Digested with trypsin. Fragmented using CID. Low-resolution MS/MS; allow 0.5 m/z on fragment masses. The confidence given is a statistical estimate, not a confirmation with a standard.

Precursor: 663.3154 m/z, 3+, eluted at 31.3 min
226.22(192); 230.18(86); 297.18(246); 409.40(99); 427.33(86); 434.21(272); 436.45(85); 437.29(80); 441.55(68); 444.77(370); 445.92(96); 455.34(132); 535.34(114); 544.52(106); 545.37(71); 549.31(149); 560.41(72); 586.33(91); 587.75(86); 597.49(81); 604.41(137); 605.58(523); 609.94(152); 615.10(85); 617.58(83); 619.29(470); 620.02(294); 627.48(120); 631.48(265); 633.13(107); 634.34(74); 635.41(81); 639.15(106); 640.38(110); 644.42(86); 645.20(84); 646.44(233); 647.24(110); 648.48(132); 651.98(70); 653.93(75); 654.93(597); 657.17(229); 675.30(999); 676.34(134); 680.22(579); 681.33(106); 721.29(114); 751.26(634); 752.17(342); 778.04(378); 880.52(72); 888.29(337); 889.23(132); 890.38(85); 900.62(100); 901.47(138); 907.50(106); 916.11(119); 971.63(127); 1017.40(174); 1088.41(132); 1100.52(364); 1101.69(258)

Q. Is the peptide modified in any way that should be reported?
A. Yes. Modification list: a TMT 6/10/11-plex tag on the N-terminus and carbamidomethylation on C13.

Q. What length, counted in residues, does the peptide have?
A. 15 residues long.

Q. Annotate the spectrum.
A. 434.21 = y3, 444.77 = y7++, 549.31 = y4, 586.33 = b3-H2O, 604.41 = b3, 619.29 = b9++, 654.93 = b10++, 675.30 = b4, 676.34 = b4 isotope, 680.22 = y5, 681.33 = y5 isotope, 751.26 = y6, 752.17 = y6 isotope, 778.04 = b12++, 888.29 = y7, 889.23 = y7 isotope, 907.50 = b14++, 971.63 = b7, 1017.40 = y8, 1088.41 = y9, 1100.52 = b8, 1101.69 = b8 isotope

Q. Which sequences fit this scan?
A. [TMT6plex]-SWTAPQAEHAMDC[Carbamidomethyl]VR
Probability: 0.99

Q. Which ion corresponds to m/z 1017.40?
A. m/z 1017.40 = y8; the last 8 residues (EHAMDCVR), charge 1+.